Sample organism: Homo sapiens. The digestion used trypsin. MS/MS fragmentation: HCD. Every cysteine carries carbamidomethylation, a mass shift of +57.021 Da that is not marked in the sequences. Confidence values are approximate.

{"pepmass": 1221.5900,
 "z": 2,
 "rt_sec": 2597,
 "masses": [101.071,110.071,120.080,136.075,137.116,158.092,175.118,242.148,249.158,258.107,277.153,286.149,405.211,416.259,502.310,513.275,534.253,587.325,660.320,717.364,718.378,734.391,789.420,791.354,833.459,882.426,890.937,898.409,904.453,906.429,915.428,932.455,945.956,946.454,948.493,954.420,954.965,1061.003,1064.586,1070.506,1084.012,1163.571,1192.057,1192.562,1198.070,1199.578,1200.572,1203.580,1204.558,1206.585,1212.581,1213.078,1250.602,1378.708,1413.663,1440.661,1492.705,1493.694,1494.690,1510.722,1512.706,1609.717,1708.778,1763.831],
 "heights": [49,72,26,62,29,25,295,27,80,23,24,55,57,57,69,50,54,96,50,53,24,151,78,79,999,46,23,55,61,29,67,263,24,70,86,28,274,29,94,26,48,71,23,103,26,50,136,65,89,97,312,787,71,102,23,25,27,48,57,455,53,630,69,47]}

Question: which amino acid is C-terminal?
That is arginine (R).

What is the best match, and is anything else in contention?
YLQEQNRPYSSQDVFGNLQR
Match probability: 99%
Alternatives: -

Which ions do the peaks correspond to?
101.071 (imm Q); 120.080 (imm F); 136.075 (imm Y); 158.092 (y_1-NH3); 175.118 (y_1); 242.148 (internal LQ); 249.158 (a_2); 258.107 (internal QE); 277.153 (b_2); 286.149 (y_2-NH3); 405.211 (b_3); 416.259 (y_3); 513.275 (y_4-NH3); 534.253 (b_4); 587.325 (y_5); 717.364 (y_6-NH3); 734.391 (y_6); 833.459 (y_7); 882.426 (y_15-NH3²⁺); 890.937 (y_15²⁺); 904.453 (a_7); 915.428 (b_7-NH3); 932.455 (b_7); 945.956 (y_16-H2O²⁺); 946.454 (y_16-NH3²⁺); 948.493 (y_8); 954.965 (y_16²⁺); 1070.506 (b_18²⁺); 1163.571 (y_10); 1192.562 (b_9); 1212.581 (p-H2O²⁺); 1213.078 (p-NH3²⁺); 1250.602 (y_11); 1413.663 (y_12); 1492.705 (y_13-H2O); 1493.694 (y_13-NH3); 1494.690 (b_12); 1510.722 (y_13); 1609.717 (b_13); 1708.778 (b_14); 1763.831 (y_15-NH3)